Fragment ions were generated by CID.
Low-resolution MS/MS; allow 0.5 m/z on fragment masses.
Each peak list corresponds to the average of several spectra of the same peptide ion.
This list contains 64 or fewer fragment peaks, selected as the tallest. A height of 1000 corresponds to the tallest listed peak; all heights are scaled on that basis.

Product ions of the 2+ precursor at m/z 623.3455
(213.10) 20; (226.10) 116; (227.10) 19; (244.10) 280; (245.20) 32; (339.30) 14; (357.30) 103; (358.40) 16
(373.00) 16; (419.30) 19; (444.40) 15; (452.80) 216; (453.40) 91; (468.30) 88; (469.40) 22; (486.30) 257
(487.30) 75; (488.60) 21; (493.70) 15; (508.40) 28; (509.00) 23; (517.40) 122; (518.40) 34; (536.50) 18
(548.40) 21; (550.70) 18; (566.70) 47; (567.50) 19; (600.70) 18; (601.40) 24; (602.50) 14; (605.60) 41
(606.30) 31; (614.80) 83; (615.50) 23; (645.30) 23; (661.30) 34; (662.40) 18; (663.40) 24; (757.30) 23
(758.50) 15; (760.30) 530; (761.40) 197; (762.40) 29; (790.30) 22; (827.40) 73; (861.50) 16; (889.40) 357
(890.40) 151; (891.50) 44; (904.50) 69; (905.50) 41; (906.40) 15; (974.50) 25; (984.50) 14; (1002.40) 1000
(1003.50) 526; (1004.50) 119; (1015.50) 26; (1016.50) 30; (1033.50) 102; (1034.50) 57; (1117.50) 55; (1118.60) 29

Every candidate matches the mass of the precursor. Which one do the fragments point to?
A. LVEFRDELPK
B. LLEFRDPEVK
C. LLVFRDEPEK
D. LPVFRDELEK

A, i.e. LVEFRDELPK. The matched b and y ions number 16 for A, 4 for B, 4 for C and 4 for D.

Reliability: 99%
Fragment annotation:
1002.40  b8
760.30  b6
1003.50  b8 isotope
889.40  b7
244.10  y2
486.30  y4
452.80  y7++
761.40  b6 isotope
890.40  b7 isotope
517.40  y8++
226.10  y2-H2O
357.30  y3
1033.50  y8
468.30  y4-H2O
487.30  y4 isotope
904.50  y7
1034.50  y8 isotope
566.70  y9++
905.50  y7 isotope
1016.50  y8-NH3
1015.50  y8-H2O
974.50  a8
601.40  y5
645.30  b5
757.30  y6
469.40  y4-H2O isotope
213.10  b2
358.40  y3 isotope
984.50  b8-H2O